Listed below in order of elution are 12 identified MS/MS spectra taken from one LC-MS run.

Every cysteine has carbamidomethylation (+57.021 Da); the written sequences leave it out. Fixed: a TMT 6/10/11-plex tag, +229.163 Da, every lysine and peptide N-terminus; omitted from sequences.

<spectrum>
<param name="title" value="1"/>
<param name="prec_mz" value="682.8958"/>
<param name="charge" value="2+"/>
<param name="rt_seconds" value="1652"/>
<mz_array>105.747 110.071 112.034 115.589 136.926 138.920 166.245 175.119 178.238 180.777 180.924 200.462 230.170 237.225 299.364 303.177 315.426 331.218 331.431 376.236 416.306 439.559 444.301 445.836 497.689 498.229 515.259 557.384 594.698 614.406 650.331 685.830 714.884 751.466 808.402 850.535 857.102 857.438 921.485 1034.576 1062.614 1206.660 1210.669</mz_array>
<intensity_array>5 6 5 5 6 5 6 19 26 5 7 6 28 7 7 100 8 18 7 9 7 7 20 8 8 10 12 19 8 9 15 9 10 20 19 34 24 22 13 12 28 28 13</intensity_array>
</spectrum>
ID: TLIGHVPDQR
Estimated probability: 0.99
Other candidates: -
Peak annotations: immonium H at 110.071, y1 at 175.119, intact tag at 230.170, y2 at 303.177, b1 at 331.218, b5^2 at 376.236, a2 at 416.306, b2 at 444.301, y4-NH3 at 498.229, y4 at 515.259, b3 at 557.384, b4 at 614.406, b5 at 751.466, y7 at 808.402, b6 at 850.535, y8 at 921.485, y9 at 1034.576, b8 at 1062.614

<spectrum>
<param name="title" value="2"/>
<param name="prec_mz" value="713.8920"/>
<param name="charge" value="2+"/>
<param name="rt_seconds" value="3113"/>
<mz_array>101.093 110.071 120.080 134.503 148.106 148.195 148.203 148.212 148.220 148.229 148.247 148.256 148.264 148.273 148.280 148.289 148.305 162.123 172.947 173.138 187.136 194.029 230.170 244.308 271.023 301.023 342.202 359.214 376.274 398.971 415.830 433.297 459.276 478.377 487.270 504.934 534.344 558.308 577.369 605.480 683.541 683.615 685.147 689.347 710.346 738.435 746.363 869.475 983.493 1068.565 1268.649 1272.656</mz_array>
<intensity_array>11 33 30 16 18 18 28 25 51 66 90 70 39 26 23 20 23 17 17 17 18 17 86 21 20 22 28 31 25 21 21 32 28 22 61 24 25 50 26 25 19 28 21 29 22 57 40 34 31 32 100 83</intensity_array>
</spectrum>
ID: EGAAMGFTGK
Estimated probability: 0.99
Other candidates: -
Peak annotations: immonium F at 120.080, intact tag at 230.170, b1 at 359.214, y1 at 376.274, y2 at 433.297, a3 at 459.276, b3 at 487.270, y3 at 534.344, b4 at 558.308, b5 at 689.347, y5 at 738.435, b6 at 746.363, y6 at 869.475, y9 at 1068.565

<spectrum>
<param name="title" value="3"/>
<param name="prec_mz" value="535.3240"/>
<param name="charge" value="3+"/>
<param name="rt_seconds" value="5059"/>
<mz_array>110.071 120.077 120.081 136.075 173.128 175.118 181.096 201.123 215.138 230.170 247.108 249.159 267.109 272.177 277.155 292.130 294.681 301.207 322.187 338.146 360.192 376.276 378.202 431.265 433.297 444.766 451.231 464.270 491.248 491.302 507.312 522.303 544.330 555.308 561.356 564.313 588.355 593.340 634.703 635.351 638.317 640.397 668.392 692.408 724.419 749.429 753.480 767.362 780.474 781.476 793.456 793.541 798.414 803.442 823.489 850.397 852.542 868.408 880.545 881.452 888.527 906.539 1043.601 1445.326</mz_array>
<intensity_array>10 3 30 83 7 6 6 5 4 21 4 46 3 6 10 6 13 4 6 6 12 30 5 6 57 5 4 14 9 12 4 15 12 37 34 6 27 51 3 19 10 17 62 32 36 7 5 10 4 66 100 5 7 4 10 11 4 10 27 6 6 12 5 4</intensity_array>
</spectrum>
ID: GPNGLLVYQGK
Estimated probability: 0.99
Other candidates: -
Peak annotations: immonium Y at 136.075, intact tag at 230.170, internal YQ at 292.130, y1 at 376.276, y2 at 433.297, y3-NH3 at 544.330, b4 at 555.308, y3 at 561.356, a5 at 640.397, b5 at 668.392, y4 at 724.419, a6 at 753.480, b6 at 781.476, y5 at 823.489, b7 at 880.545, b8 at 1043.601

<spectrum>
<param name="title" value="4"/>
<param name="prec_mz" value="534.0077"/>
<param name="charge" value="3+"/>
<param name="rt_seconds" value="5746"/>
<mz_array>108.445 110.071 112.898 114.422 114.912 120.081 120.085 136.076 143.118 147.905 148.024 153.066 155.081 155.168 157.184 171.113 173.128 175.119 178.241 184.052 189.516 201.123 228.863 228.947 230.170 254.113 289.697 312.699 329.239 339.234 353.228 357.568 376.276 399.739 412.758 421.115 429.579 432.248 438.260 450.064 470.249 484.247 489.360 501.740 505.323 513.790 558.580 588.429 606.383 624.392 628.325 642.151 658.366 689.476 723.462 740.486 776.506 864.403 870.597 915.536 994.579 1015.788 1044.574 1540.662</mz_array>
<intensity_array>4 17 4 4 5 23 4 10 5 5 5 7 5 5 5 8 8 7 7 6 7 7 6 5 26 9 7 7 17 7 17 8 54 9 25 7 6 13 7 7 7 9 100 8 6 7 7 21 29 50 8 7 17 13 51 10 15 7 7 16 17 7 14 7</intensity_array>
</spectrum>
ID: VPPTVTSTVLK
Estimated probability: 0.99
Other candidates: -
Peak annotations: internal TV-CO at 173.128, internal TV at 201.123, intact tag at 230.170, b1 at 329.239, y1 at 376.276, y2 at 489.360, y3 at 588.429, b4-H2O at 606.383, b4 at 624.392, y4 at 689.476, b5 at 723.462, y5 at 776.506, b8-H2O at 994.579

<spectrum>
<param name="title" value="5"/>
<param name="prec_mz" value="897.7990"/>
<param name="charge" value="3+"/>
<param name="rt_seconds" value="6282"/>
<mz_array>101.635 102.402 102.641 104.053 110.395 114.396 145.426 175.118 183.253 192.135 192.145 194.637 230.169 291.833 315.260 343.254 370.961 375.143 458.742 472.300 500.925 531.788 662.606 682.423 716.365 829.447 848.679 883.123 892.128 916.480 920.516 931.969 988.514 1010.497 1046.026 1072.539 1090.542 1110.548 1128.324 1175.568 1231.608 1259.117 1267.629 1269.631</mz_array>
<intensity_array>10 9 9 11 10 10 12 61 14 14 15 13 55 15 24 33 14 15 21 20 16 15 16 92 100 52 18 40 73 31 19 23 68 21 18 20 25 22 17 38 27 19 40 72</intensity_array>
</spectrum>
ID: LEEDISSSMTNSTAASRPPVTLR
Estimated probability: 0.90
Other candidates: -
Peak annotations: immonium M at 104.053, y1 at 175.118, intact tag at 230.169, a1 at 315.260, b1 at 343.254, b2 at 472.300, y6 at 682.423, b4 at 716.365, b5 at 829.447, precursor-NH3^3 at 892.128, b6 at 916.480, y18^2 at 931.969, y19^2 at 988.514, y20^2 at 1046.026, b8-H2O at 1072.539, b8 at 1090.542, y21^2 at 1110.548

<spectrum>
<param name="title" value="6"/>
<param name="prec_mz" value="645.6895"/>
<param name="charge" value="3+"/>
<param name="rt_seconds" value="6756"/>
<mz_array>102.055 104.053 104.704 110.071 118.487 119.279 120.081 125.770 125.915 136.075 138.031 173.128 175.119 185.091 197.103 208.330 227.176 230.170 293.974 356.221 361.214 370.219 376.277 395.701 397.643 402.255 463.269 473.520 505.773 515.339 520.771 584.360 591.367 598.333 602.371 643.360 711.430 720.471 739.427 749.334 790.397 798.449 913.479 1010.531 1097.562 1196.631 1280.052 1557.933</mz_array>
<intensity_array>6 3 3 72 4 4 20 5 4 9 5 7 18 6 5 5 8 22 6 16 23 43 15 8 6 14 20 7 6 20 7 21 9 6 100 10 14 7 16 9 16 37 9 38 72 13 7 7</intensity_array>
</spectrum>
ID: ATISHVSPDSLYLFR
Estimated probability: 0.99
Other candidates: -
Peak annotations: immonium H at 110.071, immonium F at 120.081, immonium Y at 136.075, y1 at 175.119, internal SP at 185.091, intact tag at 230.170, b5-H2O^2 at 361.214, b5^2 at 370.219, b2 at 402.255, b7^2 at 463.269, y8^2 at 505.773, b3 at 515.339, b4-H2O at 584.360, y4 at 598.333, b4 at 602.371, b5 at 739.427, y6 at 798.449, y7 at 913.479, y8 at 1010.531, y9 at 1097.562, y10 at 1196.631

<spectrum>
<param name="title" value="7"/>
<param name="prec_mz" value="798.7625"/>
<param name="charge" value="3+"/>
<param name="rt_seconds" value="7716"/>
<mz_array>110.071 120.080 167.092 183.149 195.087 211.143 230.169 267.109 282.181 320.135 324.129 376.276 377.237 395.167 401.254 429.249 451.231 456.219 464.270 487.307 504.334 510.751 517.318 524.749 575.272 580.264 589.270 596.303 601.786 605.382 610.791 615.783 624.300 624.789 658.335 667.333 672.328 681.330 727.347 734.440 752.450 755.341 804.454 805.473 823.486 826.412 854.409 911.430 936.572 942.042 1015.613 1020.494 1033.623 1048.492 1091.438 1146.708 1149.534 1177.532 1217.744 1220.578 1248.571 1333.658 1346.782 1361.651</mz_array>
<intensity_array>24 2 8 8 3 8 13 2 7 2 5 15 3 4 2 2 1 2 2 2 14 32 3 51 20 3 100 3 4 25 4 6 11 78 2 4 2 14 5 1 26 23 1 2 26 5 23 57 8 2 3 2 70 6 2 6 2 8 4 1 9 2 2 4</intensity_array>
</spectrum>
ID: FSCMVGHEALPLAFTQK
Estimated probability: 0.99
Other candidates: -
Peak annotations: immonium H at 110.071, immonium F at 120.080, internal GH-CO at 167.092, internal LP-CO at 183.149, internal GH at 195.087, internal LP at 211.143, intact tag at 230.169, internal HE at 267.109, internal ALP at 282.181, internal GHE at 324.129, y1 at 376.276, b1 at 377.237, internal GHEA at 395.167, internal PLAF at 429.249, internal HEAL at 451.231, b2 at 464.270, y2-NH3 at 487.307, y2 at 504.334, y7^2 at 517.318, b7^2 at 524.749, b8-H2O^2 at 580.264, b8^2 at 589.270, a3 at 596.303, y3 at 605.382, b9-H2O^2 at 615.783, b3 at 624.300, b9^2 at 624.789, b10-H2O^2 at 672.328, b10^2 at 681.330, a4 at 727.347, y4-H2O at 734.440, y4 at 752.450, b4 at 755.341, y5-H2O at 805.473, y5 at 823.486, a5 at 826.412, b5 at 854.409, b6 at 911.430, y6 at 936.572, y7-H2O at 1015.613, a7 at 1020.494, y7 at 1033.623, b7 at 1048.492, y8 at 1146.708, a8 at 1149.534, b8 at 1177.532, y9 at 1217.744, a9 at 1220.578, b9 at 1248.571, a10 at 1333.658, y10 at 1346.782, b10 at 1361.651

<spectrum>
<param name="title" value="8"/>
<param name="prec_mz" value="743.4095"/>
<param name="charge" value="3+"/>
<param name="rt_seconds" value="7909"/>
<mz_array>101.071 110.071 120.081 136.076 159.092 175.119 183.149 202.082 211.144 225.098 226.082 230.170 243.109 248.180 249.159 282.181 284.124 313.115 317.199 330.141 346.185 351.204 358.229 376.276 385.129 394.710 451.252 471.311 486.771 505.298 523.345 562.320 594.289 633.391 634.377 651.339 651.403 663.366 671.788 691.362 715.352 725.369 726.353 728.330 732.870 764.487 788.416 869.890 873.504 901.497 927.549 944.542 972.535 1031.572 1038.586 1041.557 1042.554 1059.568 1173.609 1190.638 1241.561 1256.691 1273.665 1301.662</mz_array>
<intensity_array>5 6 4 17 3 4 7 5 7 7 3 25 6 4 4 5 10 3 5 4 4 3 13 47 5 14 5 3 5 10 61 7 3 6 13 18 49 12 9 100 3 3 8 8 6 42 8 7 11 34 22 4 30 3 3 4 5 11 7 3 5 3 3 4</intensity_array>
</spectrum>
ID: QFGEPLASNQYLQFK
Estimated probability: 0.99
Other candidates: -
Peak annotations: immonium Q at 101.071, immonium F at 120.081, immonium Y at 136.076, internal PL-CO at 183.149, internal SN at 202.082, internal PL at 211.144, intact tag at 230.170, internal NQ at 243.109, internal PLA at 282.181, internal GEP at 284.124, internal SNQ at 330.141, b1 at 358.229, y1 at 376.276, b2 at 505.298, y2 at 523.345, b3 at 562.320, y3-H2O at 633.391, y3-NH3 at 634.377, y3 at 651.403, a4 at 663.366, b4 at 691.362, y4 at 764.487, b5 at 788.416, a6 at 873.504, b6 at 901.497, y5 at 927.549, a7 at 944.542, b7 at 972.535, a8 at 1031.572, y6-NH3 at 1038.586, b8-H2O at 1041.557, b8-H2O iso1 at 1042.554, b8 at 1059.568, b9 at 1173.609, y8 at 1256.691, b10 at 1301.662

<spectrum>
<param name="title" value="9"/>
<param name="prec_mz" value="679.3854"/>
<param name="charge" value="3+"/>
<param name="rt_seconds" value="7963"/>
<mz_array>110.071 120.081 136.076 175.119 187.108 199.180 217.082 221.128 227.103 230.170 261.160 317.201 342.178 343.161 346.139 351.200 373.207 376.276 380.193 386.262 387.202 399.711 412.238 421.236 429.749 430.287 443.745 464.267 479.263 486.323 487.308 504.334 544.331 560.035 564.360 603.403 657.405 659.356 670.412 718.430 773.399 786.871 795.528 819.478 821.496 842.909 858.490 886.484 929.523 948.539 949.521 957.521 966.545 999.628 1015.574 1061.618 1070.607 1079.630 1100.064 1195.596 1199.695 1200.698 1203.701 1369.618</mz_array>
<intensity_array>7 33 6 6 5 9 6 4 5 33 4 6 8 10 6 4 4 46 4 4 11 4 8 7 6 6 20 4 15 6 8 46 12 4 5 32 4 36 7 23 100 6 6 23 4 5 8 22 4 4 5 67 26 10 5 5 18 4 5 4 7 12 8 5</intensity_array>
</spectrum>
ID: SINDNIAIFTDVQK
Estimated probability: 0.99
Other candidates: -
Peak annotations: immonium F at 120.081, internal TD at 217.082, intact tag at 230.170, internal IF at 261.160, b1 at 317.201, internal IND at 343.161, y1 at 376.276, b2 at 430.287, y2-H2O at 486.323, y2-NH3 at 487.308, y2 at 504.334, b3 at 544.331, y3 at 603.403, b4 at 659.356, y4 at 718.430, b5 at 773.399, y5 at 819.478, a6 at 858.490, b6 at 886.484, a7 at 929.523, y6-H2O at 948.539, y6-NH3 at 949.521, b7 at 957.521, y6 at 966.545, y7-H2O at 1061.618, b8 at 1070.607, y7 at 1079.630

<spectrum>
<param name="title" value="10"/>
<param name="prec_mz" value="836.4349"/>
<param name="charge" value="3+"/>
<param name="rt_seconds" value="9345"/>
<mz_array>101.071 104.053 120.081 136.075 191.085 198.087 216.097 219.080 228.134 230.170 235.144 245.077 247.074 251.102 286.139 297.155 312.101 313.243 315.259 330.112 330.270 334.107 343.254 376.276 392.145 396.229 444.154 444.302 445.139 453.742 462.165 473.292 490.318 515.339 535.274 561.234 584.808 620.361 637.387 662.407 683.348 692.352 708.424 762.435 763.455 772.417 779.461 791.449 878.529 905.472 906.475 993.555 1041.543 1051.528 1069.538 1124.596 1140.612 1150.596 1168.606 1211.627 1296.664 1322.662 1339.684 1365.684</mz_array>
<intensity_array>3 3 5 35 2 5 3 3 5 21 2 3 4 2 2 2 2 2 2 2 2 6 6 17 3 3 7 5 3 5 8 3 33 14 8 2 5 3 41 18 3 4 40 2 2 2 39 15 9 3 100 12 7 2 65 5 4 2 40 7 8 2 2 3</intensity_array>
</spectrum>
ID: ITAFEDYVQSMDVAAFNK
Estimated probability: 0.99
Other candidates: -
Peak annotations: immonium Q at 101.071, immonium M at 104.053, immonium F at 120.081, immonium Y at 136.075, internal SM-CO at 191.085, internal QS-H2O at 198.087, internal QS at 216.097, internal SM at 219.080, internal VQ at 228.134, intact tag at 230.170, internal ED at 245.077, internal MD at 247.074, internal DVA at 286.139, a1 at 315.259, internal SMD at 334.107, b1 at 343.254, y1 at 376.276, internal FED at 392.145, b2 at 444.302, internal QSMD at 462.165, y2-NH3 at 473.292, y2 at 490.318, b3 at 515.339, y3-NH3 at 620.361, y3 at 637.387, b4 at 662.407, y4 at 708.424, y5-NH3 at 762.435, a5 at 763.455, y5 at 779.461, b5 at 791.449, y6 at 878.529, b6 at 906.475, y7 at 993.555, a7 at 1041.543, b7-H2O at 1051.528, b7 at 1069.538, y8 at 1124.596, a8 at 1140.612, b8-H2O at 1150.596, b8 at 1168.606, y9 at 1211.627, b9 at 1296.664, y10-NH3 at 1322.662, y10 at 1339.684, b10-H2O at 1365.684

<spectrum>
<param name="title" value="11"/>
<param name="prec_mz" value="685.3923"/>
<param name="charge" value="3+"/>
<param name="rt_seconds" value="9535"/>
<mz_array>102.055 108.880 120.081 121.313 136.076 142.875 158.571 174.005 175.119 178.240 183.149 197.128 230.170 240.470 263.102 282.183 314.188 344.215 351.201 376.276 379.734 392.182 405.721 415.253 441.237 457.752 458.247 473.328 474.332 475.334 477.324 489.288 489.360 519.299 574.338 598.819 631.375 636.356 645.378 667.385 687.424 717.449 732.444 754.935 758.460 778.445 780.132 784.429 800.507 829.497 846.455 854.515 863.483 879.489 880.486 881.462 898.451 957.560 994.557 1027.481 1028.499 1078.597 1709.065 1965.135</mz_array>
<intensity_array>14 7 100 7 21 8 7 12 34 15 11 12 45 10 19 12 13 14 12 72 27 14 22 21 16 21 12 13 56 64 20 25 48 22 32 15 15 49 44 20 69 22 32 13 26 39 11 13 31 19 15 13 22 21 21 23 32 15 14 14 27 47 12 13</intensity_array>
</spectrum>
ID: GSSLIIYDIMNELK
Estimated probability: 0.99
Other candidates: -
Peak annotations: immonium E at 102.055, immonium Y at 136.076, intact tag at 230.170, y1 at 376.276, internal IYD at 392.182, y2 at 489.360, b4 at 574.338, b5 at 687.424, y4 at 732.444, b6 at 800.507, y5-NH3 at 846.455, y5 at 863.483, b8 at 1078.597
Apparently also in the isolation window: STAFFDEFTFLELTR, 3+, precursor 685.02. Ions: y1 at 175.119, b3 at 489.288, y5 at 631.375, b4 at 636.356, y6 at 778.445, y7 at 879.489, b6 at 898.451

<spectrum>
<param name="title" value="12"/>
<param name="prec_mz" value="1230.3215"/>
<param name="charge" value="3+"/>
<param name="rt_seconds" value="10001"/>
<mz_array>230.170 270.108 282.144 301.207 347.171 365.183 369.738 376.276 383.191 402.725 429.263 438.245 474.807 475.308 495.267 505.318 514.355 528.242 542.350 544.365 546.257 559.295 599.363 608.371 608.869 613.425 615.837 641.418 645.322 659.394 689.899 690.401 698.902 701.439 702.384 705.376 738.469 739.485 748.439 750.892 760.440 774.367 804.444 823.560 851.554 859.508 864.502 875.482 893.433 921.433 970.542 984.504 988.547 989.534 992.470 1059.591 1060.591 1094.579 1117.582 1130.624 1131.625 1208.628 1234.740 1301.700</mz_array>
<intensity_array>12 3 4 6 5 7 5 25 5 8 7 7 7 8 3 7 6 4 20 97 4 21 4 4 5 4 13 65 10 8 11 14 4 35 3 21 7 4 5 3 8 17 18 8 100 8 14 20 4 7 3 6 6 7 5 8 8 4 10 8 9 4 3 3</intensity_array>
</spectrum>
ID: AQLVPLPPSTYVEFAVAATDCVAAEVTDPAK
Estimated probability: 0.90
Other candidates: -
Peak annotations: intact tag at 230.170, internal PPS at 282.144, b1 at 301.207, y1 at 376.276, internal PPST at 383.191, b2 at 429.263, a3 at 514.355, b3 at 542.350, y3 at 544.365, internal PPSTY at 546.257, a4 at 613.425, b4 at 641.418, internal PPSTYV at 645.322, y4 at 659.394, b5 at 738.469, y5 at 760.440, a6 at 823.560, b6 at 851.554, y6 at 859.508, y7-H2O at 970.542, y7 at 988.547, y8 at 1059.591, y8 iso1 at 1060.591, y9 at 1130.624, y9 iso1 at 1131.625

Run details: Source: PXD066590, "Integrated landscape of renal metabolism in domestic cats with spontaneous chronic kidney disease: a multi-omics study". The sample is from Felis catus. Sample conditions: material: kidney medulla. Digestion: trypsin. MS/MS acquired on Orbitrap Fusion Lumos.